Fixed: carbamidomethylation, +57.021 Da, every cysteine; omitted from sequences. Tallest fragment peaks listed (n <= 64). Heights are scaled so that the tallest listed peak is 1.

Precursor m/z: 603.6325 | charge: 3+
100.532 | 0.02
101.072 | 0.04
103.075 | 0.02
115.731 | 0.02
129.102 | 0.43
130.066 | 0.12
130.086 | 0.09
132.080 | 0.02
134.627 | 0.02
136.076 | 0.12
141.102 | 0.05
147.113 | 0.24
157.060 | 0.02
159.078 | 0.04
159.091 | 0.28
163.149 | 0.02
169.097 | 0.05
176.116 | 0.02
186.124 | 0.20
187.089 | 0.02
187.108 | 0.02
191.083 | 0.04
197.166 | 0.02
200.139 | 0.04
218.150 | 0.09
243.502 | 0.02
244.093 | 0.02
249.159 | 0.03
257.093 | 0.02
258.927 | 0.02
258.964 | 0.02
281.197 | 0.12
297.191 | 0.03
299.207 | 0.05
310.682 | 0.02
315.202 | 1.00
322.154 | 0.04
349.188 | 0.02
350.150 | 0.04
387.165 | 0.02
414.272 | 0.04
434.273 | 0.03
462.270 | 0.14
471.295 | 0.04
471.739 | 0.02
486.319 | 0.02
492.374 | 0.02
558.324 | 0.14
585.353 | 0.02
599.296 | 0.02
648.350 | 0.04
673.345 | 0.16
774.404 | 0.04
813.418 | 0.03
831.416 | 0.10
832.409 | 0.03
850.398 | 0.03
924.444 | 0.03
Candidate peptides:
1. GKLYWSDQGTDSGVPAK (99%)
PTMs: none
Formula: C80H121N21O27
Monoisotopic mass: 1807.8741 Da
Precursor error: +0.9 ppm
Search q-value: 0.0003
Protein: Low-density lipoprotein receptor-related protein 2 (LRP2, P98164)
Residues: 1883-1899
Taxon: Homo sapiens
Order not fixed by the main ion series: G1-K2, S6-D7
Explained peaks: 101.072: immonium Q, 129.102: y1-H2O, 130.086: y1-NH3, 136.076: immonium Y, 141.102: b3-H2O^2, 147.113: y1, 159.078: int. GT, 159.091: immonium W, 169.097: b2-NH3, 186.124: b2, 200.139: y2-H2O, 218.150: y2, 244.093: int. DQ, 281.197: b3-H2O, 297.191: y3-H2O, 299.207: b3, 315.202: y3, 322.154: int. YW-CO, 350.150: int. YW, 414.272: y4, 434.273: a4, 462.270: b4, 471.295: y5, 558.324: y6, 648.350: b5, 673.345: y7, 774.404: y8, 813.418: y9-H2O, 831.416: y9, 832.409: b7-H2O, 850.398: b7

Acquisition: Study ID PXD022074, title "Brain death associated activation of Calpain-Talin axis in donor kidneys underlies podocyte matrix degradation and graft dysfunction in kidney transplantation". Biological source: Homo sapiens. The digest was prepared with trypsin. MS/MS acquired on Q Exactive HF.